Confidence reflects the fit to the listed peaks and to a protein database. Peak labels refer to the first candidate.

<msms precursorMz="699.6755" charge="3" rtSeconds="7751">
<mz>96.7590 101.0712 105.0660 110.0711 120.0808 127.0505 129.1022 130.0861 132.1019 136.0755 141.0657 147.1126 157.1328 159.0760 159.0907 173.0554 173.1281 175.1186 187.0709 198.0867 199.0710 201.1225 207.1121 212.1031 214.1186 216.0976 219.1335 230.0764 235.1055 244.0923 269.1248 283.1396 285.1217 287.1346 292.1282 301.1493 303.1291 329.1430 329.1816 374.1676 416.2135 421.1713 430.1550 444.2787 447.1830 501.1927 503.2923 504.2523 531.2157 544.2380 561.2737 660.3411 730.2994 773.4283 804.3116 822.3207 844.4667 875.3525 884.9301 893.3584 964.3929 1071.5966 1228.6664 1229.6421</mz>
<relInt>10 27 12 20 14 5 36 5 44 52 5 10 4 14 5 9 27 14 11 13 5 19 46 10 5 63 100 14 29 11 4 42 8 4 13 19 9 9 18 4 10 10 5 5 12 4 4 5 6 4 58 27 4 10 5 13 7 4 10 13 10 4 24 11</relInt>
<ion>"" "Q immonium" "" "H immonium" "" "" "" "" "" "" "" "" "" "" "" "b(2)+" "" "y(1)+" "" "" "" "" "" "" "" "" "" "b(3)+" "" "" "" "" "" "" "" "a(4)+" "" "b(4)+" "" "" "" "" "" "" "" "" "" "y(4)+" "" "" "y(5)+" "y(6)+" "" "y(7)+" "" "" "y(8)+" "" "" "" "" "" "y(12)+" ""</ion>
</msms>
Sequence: GDGVMNASHPSTVALVGSQNR (99%)
Modified residues: none | Precursor mass error: -1.1 ppm | Source protein: 6-phosphofructokinase (TRIADDRAFT_28803, B3S470) | Protein positions: 707-727 | Measured neutral mass: 2096.005 Da | Residues the ladder does not order: G1-D2, M5-H9, P10-V13, S18-N20

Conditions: This sample is of Trichoplax sp. H2 origin. Recorded for this sample: material: whole animals. Digestion: trypsin. MS/MS on Q Exactive, fragmentation by HCD.